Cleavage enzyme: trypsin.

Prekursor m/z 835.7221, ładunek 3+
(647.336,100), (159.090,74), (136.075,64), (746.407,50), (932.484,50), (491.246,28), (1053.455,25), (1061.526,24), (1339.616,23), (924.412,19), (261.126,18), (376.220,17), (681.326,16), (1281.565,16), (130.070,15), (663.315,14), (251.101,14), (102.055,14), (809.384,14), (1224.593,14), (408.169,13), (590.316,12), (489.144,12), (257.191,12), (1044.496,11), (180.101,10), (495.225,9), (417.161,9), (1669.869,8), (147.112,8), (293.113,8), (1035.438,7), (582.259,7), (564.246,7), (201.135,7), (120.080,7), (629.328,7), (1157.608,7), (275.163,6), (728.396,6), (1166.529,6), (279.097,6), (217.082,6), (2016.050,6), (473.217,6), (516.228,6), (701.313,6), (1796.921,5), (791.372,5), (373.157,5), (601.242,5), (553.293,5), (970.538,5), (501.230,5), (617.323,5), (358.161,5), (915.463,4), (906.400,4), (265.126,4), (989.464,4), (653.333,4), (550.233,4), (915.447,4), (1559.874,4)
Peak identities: 147.112 -> y1, 376.220 -> y3, 491.246 -> y4, 590.316 -> y5, 647.336 -> y6, 746.407 -> y7, 932.484 -> y8, 1061.526 -> y9, 1224.593 -> y10, 1339.616 -> y11, 791.372 -> y13(2+), 261.126 -> b2, 495.225 -> b4, 582.259 -> b5, 681.326 -> b6, 809.384 -> b7, 924.412 -> b8, 1053.455 -> b9, 1166.529 -> b10, 1281.565 -> b11, 180.101 -> y3-NH3(2+), 629.328 -> y6-H2O, 728.396 -> y7-H2O, 915.463 -> y8-NH3, 1044.496 -> y9-NH3, 564.246 -> b5-H2O, 663.315 -> b6-H2O, 906.400 -> b8-H2O, 1035.438 -> b9-H2O, 653.333 -> a6, 217.082 -> internal DT, 251.101 -> internal DY-CO, 279.097 -> internal DY, 293.113 -> internal YE, 358.161 -> internal DEI, 102.055 -> imm. E, 120.080 -> imm. F, 136.075 -> imm. Y, 159.090 -> imm. W
Rank 1: IM[Oxidation]FSSVQDEIDYEWVGVDTQK
Confidence: high
Chemical formula: C111H165N25O39S
Calculated mass: 2504.1417 Da
Mass error: +1.1 ppm
Intensity explained: 81%
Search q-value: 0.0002
Order not fixed by the main ion series: I1-M2, F3-S4, T19-Q20